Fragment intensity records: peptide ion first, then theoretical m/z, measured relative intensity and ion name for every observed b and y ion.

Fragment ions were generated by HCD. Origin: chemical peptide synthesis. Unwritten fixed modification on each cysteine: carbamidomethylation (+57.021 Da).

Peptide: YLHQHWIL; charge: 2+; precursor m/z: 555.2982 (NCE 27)
132.102/500 (y1)
245.186/1500 (y2)
277.155/600 (b2)
340.169/400 (b5^2)
414.214/1100 (b3)
417.224/2100 (y6^2)
431.265/100 (y3)
433.209/10000 (b6^2)
473.767/600 (y7^2)
489.751/3999 (b7^2)
542.272/600 (b4)
568.324/500 (y4)
679.331/3999 (b5)
696.383/300 (y5)
833.442/1100 (y6)
865.410/2400 (b6)
978.494/300 (b7)

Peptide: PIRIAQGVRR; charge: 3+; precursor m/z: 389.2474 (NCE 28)
175.119/10000 (y1)
184.126/698 (b3^2)
211.144/1628 (b2)
215.648/698 (y3^2)
240.668/698 (b4^2)
244.159/1628 (y4^2)
276.187/2094 (b5^2)
308.188/930 (y5^2)
331.220/1395 (y2)
340.216/2559 (b6^2)
343.706/2094 (y6^2)
367.245/2094 (b3)
368.727/698 (b7^2)
400.248/9302 (y7^2)
430.288/233 (y3)
478.299/1860 (y8^2)
480.329/698 (b4)
487.310/2094 (y4)
496.312/6978 (b9^2)
534.841/3022 (y9^2)
551.366/2559 (b5)
615.369/233 (y5)
679.425/465 (b6)
736.446/930 (b7)
835.515/465 (b8)

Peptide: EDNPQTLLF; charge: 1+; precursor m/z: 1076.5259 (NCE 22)
359.120/300 (b3)
456.173/100 (b4)
584.231/900 (b5)
685.279/1899 (b6)
718.413/3301 (y6)
798.363/8901 (b7)
832.456/400 (y7)
911.447/10000 (b8)

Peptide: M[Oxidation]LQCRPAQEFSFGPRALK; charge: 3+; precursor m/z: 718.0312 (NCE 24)
147.113/5122 (y1)
244.171/975 (y4^2)
260.197/1219 (y2)
261.127/2927 (b2)
389.185/2195 (b3)
394.742/975 (y7^2)
438.259/2439 (y8^2)
501.236/4390 (b8^2)
511.793/3901 (y9^2)
565.758/8291 (b9^2)
576.314/1464 (y10^2)
584.388/2195 (y5)
639.292/3901 (b10^2)
641.409/5366 (y6)
675.862/1708 (y12^2)
682.808/3171 (b11^2)
705.317/1219 (b5)
724.388/3416 (y13^2)
784.853/1708 (b13^2)
788.478/4878 (y7)
802.439/1951 (y14^2)
873.407/2927 (b7)
875.510/7559 (y8)
882.454/4390 (y15^2)
911.430/1464 (b15^2)
946.483/10000 (y16^2)
1001.466/1219 (b8)
1003.025/2439 (y17^2)
1003.490/6831 (b17^2)
1022.578/2927 (y9)
1130.508/2195 (b9)
1151.621/975 (y10)

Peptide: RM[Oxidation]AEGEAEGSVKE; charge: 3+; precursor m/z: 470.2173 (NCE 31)
148.060/2800 (y1)
252.615/500 (b4^2)
276.155/5498 (y2)
281.126/200 (b5^2)
304.144/600 (b2)
345.647/700 (b6^2)
360.182/300 (y7^2)
375.181/1300 (b3)
375.224/1200 (y3)
381.166/400 (b7^2)
462.256/1100 (y4)
504.223/3201 (b4)
519.277/8701 (y5)
561.245/4199 (b5)
648.320/3899 (y6)
690.288/10000 (b6)
719.357/2400 (y7)
761.325/4800 (b7)
905.421/500 (y9)
1034.421/300 (b10)

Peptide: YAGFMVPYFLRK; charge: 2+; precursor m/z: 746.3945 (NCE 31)
147.113/400 (y1)
235.108/1600 (b2)
292.129/1700 (b3)
303.214/200 (y2)
439.198/700 (b4)
461.779/100 (y7^2)
563.366/200 (y4)
570.238/800 (b5)
629.344/300 (y10^2)
664.863/200 (y11^2)
669.307/300 (b6)
726.430/200 (y5)
823.482/10000 (y6)
922.551/2500 (y7)
1053.591/2700 (y8)
1200.660/400 (y9)
1257.681/1500 (y10)
1328.718/200 (y11)

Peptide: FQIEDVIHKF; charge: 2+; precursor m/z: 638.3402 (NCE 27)
166.086/1899 (y1)
276.134/9600 (b2)
294.181/1801 (y2)
389.218/1000 (b3)
431.240/2300 (y3)
500.777/700 (y8^2)
518.261/200 (b4)
544.324/600 (y4)
555.801/1600 (b9^2)
564.806/1700 (y9^2)
633.288/400 (b5)
643.393/700 (y5)
732.356/500 (b6)
758.420/1400 (y6)
845.440/500 (b7)
887.462/3799 (y7)
982.499/1000 (b8)
1000.546/10000 (y8)

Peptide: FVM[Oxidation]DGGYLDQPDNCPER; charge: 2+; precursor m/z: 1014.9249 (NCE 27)
175.119/600 (y1)
247.144/800 (b2)
394.180/1400 (b3)
401.214/2400 (y3)
509.206/800 (b4)
561.245/1200 (y4)
566.228/400 (b5)
622.272/100 (y10^2)
623.249/600 (b6)
675.288/1500 (y5)
786.313/1200 (b7)
790.315/400 (y6)
887.368/10000 (y7)
891.857/1500 (y15^2)
899.397/800 (b8)
941.391/300 (y16^2)
1015.426/5298 (y8)
1130.453/4500 (y9)
1142.482/1000 (b10)
1243.537/3601 (y10)
1406.600/1200 (y11)
1463.622/1000 (y12)
1468.605/100 (b13)
1520.643/1200 (y13)
1628.636/200 (b14)
1635.670/1700 (y14)
1782.706/300 (y15)